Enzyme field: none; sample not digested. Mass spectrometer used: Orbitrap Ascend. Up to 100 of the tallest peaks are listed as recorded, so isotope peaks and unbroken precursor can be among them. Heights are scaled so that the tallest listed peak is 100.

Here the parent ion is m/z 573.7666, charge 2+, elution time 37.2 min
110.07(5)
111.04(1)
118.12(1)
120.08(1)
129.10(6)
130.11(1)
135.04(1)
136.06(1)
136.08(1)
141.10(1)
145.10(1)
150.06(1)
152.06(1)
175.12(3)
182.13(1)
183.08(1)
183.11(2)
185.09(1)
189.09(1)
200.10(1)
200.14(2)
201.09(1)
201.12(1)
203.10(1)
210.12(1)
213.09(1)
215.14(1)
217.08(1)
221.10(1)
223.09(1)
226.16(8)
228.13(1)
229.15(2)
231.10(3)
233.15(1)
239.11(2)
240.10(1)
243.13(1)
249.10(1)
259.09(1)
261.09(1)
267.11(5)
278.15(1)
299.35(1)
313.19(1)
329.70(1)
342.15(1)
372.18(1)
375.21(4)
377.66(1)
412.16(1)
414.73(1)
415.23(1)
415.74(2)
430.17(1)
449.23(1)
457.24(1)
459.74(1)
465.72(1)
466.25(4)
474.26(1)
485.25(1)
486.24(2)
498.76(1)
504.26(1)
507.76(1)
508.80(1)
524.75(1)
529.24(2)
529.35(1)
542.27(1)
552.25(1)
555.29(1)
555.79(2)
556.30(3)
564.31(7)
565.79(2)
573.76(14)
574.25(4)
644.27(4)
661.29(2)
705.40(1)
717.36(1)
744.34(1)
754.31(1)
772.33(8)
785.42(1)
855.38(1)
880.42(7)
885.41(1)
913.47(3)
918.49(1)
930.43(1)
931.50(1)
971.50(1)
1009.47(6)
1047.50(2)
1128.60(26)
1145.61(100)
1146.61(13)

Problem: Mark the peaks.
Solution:
ion	m/z
y1 +M	150.06
y2 +K	278.15
y3 +P	375.21
y6 +VDQ	717.36
y7 +Y	880.42
y8 +E	1009.47
b2 +HE	267.11
b3 +Y	430.17
b4 +V	529.24
b5 +D	644.27
b6 +Q	772.33
y4-H2O	485.25
y4-NH3	486.24
b2-H2O	249.10
b3-H2O	412.16
b6-H2O	754.31
b6-H2O 2+	377.66
a2	239.11
a6	744.34
prec 2+	573.76
H immonium	110.07
Y immonium	136.08

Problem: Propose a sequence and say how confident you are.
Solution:
- HEYVDQPKM | confident, 99%

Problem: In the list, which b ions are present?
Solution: b2, b3, b4, b5 and b6.